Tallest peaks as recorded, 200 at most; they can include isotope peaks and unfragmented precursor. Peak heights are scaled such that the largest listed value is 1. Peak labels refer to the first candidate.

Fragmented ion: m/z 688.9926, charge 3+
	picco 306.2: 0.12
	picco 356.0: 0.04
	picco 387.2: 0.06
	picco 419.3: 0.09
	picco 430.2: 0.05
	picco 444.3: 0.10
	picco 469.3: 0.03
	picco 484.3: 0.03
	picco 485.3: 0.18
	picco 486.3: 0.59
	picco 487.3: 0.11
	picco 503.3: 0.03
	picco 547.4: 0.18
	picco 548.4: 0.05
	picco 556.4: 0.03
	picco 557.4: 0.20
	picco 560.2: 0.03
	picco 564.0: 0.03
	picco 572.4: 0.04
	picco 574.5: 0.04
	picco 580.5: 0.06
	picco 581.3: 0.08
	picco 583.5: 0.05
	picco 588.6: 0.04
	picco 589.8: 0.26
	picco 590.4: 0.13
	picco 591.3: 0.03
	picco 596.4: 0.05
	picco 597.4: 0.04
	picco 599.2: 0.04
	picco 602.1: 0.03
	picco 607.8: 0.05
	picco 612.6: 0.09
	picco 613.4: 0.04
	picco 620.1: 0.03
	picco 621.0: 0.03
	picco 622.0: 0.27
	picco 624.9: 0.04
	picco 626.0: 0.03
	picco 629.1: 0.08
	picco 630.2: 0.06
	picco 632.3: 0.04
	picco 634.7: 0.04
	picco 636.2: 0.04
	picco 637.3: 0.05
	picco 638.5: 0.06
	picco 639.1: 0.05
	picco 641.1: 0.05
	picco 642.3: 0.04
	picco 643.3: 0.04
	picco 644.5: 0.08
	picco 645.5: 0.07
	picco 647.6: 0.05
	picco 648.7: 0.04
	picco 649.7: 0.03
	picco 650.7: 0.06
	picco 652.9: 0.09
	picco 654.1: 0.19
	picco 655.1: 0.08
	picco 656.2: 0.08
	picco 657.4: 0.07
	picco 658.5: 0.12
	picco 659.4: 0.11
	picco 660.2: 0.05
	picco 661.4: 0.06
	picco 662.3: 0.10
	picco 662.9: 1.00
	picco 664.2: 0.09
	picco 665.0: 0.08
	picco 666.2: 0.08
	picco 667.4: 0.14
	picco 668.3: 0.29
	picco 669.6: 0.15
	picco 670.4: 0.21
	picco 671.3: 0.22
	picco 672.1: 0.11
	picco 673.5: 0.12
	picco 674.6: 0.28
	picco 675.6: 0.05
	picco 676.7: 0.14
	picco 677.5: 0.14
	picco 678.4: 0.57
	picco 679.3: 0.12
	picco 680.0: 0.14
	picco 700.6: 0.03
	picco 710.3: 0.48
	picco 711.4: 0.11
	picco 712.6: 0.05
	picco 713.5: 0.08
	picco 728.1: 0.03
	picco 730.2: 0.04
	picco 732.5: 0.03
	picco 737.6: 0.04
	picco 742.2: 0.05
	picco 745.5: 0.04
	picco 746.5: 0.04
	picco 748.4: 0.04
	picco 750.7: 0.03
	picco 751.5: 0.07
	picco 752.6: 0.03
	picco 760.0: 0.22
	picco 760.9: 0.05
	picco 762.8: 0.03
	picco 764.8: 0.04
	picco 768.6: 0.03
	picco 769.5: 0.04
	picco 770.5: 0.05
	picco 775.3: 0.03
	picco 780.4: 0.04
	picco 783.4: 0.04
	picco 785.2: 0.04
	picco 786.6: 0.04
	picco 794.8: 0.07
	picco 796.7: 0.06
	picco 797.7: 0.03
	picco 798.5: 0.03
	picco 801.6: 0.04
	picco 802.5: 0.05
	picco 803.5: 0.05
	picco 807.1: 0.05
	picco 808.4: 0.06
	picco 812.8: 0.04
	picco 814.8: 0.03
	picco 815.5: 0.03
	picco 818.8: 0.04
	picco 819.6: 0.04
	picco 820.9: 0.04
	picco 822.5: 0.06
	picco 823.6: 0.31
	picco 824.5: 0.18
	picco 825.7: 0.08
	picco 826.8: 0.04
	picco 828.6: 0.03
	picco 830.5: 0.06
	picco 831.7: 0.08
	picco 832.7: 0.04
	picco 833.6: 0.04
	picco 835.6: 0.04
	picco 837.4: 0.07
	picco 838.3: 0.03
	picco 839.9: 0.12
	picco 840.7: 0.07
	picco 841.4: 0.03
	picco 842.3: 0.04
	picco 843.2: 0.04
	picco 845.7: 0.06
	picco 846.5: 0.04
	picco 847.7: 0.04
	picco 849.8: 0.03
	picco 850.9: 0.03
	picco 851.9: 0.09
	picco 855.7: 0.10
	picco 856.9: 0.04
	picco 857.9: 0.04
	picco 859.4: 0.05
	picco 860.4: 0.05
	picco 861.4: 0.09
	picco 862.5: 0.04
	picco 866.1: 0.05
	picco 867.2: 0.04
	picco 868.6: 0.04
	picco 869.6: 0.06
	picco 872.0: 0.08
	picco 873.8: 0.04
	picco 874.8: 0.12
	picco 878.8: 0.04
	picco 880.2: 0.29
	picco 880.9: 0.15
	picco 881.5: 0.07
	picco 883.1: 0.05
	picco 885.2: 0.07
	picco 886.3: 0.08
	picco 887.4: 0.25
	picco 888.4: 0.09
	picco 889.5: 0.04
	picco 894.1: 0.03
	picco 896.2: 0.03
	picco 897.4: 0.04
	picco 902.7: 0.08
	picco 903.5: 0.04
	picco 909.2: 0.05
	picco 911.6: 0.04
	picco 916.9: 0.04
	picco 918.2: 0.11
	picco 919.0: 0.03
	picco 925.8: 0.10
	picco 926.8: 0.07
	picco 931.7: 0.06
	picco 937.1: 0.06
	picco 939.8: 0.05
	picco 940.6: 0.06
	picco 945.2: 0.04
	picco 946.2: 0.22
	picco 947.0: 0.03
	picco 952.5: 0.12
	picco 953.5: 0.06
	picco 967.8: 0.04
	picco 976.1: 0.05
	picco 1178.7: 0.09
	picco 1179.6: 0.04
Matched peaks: 306.2 [y2 +MR], 419.3 [y3 +L], 547.4 [y4 +Q], 710.3 [y5 +Y], 823.6 [y6 +L], 952.5 [y7 +E], 1178.7 [y9 +PE], 589.8 [y9^2+], 839.9 [y13^2+], 918.2 [y14^2+ +R], 713.5 [b6], 887.4 [b7 +C(+71.04)], 444.3 [b7^2+], 557.4 [b9^2+ +PE], 622.0 [b10^2+ +E], 678.4 [b11^2+ +L], 760.0 [b12^2+ +Y], 946.2 [b15^2+ +QLM], 548.4 [y4 M+1], 711.4 [y5 M+1], 824.5 [y6 M+1], 888.4 [b7 M+1], 953.5 [y7 M+1], 1179.6 [y9 M+1]
Putative peptide: MVRPDNC(+71.04)PEELYQLMR 90%
PTMs: propionamide on C7 | Chemical formula: C87H141N25O27S3 | Monoisotopic mass: 2063.9591 Da | Precursor mass error: -1.5 ppm | Backbone bonds with an ion: 11 of 15 | Source protein: Tyrosine-protein kinase Lck (LCK, P06239) | Residues: 459-474

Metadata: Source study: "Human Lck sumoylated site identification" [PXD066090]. In terms of species, the sample is from Homo sapiens. Experimental condition: strain: HEK293T; material: cells; genotype: overexpression of Flag-Lck and Myc-SUMO1 T95R; extract: anti-Flag immunoprecipitate, SDS-PAGE gel band. The protease here was trypsin. Mass spectrometer: LTQ Orbitrap Elite. Fragmentation method: CID. MS2 resolution: low (0.5 m/z tolerance).